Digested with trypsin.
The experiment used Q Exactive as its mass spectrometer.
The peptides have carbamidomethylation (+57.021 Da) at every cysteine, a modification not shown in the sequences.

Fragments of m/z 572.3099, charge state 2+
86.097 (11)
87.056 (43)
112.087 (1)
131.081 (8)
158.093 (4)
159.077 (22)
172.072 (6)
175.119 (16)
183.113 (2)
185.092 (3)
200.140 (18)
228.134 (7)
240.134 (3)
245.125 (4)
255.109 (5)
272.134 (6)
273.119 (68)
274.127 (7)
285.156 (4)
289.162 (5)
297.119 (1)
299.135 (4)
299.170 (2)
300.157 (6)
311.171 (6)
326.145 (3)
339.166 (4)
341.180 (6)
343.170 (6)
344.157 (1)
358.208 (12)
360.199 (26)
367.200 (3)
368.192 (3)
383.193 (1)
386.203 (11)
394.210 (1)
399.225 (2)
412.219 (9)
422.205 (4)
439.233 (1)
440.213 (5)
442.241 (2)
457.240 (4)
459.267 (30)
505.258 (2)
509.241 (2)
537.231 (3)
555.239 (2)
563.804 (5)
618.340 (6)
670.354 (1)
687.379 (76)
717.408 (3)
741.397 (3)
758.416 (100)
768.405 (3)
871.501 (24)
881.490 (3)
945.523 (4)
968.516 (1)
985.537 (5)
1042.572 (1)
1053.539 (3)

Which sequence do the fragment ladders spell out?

The precursor at m/z 572.3099 with charge 2+ has a neutral mass of 1142.605 Da.

y series, C-terminal residue first, counted from water plus a proton (19.018):
y1 175.119: +156.101 = R
y2 289.162: +114.043 = N
y3 360.199: +71.037 = A
y4 459.267: +99.068 = V
y6 687.379: +228.112 = a gap consistent with D + L/I, or E + V, or M + P
y7 758.416: +71.037 = A
y8 871.501: +113.085 = L/I
y9 985.537: +114.036 = N
y10 1042.572: +57.035 = G
Mass difference, last y ion to MH+: 101.04 = T

In the b series, reading runs from the N-terminus and begins at a proton (1.007):
b2 159.077: +158.070 = a gap consistent with A + S, or G + T
b3 273.119: +114.042 = N
b4 386.203: +113.084 = L/I
b5 457.240: +71.037 = A

These steps get as far as TGNLA{228.112}VANR, leaving the gaps open. Each L may be isoleucine.

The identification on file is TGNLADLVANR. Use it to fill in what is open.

228.112: DL, 228.111 by calculation
Whole peptide: calculated 1142.604 Da, measured 1142.605.

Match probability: 99%
Assignments:
86.10,immonium L/I
87.06,immonium N
112.09,immonium R-NH3
131.08,a(2)
158.09,y(1)-NH3
159.08,b(2)
172.07,internal GN
175.12,y(1)
200.14,internal NL-CO
228.13,internal NL
245.13,a(3)
255.11,b(3)-H2O
272.13,y(2)-NH3
273.12,b(3)
285.16,internal GNL
289.16,y(2)
299.17,internal NLA
300.16,internal LAD
343.17,y(3)-NH3
358.21,a(4)
360.20,y(3)
368.19,b(4)-H2O
386.20,b(4)
399.23,internal ADLV
439.23,b(5)-H2O
440.21,b(5)-NH3
442.24,y(4)-NH3
457.24,b(5)
459.27,y(4)
555.24,b(6)-NH3
670.35,y(6)-NH3
687.38,y(6)
758.42,y(7)
871.50,y(8)
968.52,y(9)-NH3
985.54,y(9)
1042.57,y(10)